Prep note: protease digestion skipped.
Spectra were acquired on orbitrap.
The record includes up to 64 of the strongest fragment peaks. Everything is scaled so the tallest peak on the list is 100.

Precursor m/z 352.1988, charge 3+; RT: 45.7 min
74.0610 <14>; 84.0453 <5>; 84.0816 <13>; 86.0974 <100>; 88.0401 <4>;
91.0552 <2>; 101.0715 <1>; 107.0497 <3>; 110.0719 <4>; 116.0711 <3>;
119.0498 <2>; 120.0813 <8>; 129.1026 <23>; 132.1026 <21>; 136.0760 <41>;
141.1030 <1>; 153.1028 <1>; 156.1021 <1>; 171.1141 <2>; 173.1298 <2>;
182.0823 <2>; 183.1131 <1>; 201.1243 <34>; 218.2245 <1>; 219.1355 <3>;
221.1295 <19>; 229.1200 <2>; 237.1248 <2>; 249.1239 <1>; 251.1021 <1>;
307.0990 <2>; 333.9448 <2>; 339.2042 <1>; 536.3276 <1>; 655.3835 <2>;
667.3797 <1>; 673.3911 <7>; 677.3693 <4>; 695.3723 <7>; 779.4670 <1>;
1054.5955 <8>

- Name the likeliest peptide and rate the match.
  DIKSKTYSL (confidence 0.95)

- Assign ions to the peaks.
  74.0610 is imm. T | 84.0816 is imm. K-NH3 | 86.0974 is imm. L/I | 88.0401 is a1 | 132.1026 is y1 | 136.0760 is imm. Y | 201.1243 is a2 | 219.1355 is y2 | 229.1200 is b2 | 251.1021 is int YS | 339.2042 is b3-H2O | 655.3835 is b6-H2O | 673.3911 is b6

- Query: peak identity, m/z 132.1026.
  The peak at m/z 132.1026 comes from y1, that is, the last residue (L), charge 1+.